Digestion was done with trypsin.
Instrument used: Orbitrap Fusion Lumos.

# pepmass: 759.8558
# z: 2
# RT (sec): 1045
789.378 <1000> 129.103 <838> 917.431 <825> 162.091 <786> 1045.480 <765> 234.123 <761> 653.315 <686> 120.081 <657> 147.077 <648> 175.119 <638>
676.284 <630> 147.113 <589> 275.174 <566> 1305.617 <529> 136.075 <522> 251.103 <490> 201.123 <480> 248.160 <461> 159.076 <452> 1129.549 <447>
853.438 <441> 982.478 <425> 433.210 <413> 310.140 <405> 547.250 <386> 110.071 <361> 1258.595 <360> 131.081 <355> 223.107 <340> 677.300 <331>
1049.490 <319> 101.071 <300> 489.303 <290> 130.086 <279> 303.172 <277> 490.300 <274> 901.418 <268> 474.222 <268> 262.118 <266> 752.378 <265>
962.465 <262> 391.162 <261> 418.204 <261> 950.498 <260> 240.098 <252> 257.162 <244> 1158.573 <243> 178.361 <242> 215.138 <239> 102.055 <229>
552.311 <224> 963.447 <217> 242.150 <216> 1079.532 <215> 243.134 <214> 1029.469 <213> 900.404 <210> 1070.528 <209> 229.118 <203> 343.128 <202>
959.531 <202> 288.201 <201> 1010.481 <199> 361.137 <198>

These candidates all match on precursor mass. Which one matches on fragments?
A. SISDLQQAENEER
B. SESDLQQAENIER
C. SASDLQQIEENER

The answer is C. In terms of matched b and y ions, the counts are 5 for A, 1 for B and 11 for C.

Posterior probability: 99%
Fragment assignments:
* 175.119 = y1
* 418.204 = y3
* 547.250 = y4
* 676.284 = y5
* 789.378 = y6
* 917.431 = y7
* 1045.480 = y8
* 1158.573 = y9
* 159.076 = b2
* 361.137 = b4
* 474.222 = b5
* 900.404 = y7-17
* 343.128 = b4-18
* 131.081 = a2
* 101.071 = imm(Q)
* 102.055 = imm(E)